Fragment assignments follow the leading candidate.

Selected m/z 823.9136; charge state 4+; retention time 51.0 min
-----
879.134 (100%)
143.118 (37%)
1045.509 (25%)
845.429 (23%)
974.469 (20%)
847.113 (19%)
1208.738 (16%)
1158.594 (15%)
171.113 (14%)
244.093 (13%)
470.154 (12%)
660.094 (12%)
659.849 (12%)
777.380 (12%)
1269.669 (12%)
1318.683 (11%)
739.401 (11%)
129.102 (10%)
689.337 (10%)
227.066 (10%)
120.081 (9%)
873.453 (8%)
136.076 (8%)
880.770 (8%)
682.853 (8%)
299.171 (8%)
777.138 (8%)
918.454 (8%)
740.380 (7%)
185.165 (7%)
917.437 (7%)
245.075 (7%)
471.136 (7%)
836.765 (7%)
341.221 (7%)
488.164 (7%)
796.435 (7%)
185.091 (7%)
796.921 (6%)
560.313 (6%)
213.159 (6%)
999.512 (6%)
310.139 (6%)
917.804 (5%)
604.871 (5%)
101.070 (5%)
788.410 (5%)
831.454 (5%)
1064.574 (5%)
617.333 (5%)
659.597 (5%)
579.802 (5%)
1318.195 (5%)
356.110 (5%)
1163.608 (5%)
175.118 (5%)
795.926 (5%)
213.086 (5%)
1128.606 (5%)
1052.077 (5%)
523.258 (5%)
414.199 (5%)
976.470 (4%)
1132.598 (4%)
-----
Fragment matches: y5 689.34, y6 +V 788.41, y7 +G 845.43, y8 +E 974.47, y9 +A 1045.51, y9++ 523.26, y10 +L 1158.59, y10++ 579.80, y20++ 1163.61, y22++ +PD 1269.67, y23++ +P 1318.20, y23+++ 879.13, b2 +GI 171.11, b3 +Q 299.17, b4 +D 414.20, y1-H2O 129.10, a2 143.12, internal-DP-CO 185.09, internal-DP 213.09, internal-DE-H2O 227.07, internal-QD 244.09, internal-DE 245.08, internal-DPP 310.14, internal-QDED 488.16, imm(Q) 101.07
Ranked matches:
1. GIQDEDPPDAQLLRLDNMLLAEGVC(+57.02)RPEK, 90%
Theoretical neutral mass: 3291.6228 Da | Intensity explained: 55% | Residues whose order the peaks leave open: G1-I2, E5-D6, P8-D9, A10-L19, C25-K29

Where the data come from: The sample: run type: standard. Ion dissociation was performed by HCD. The sample consists of synthetic peptides.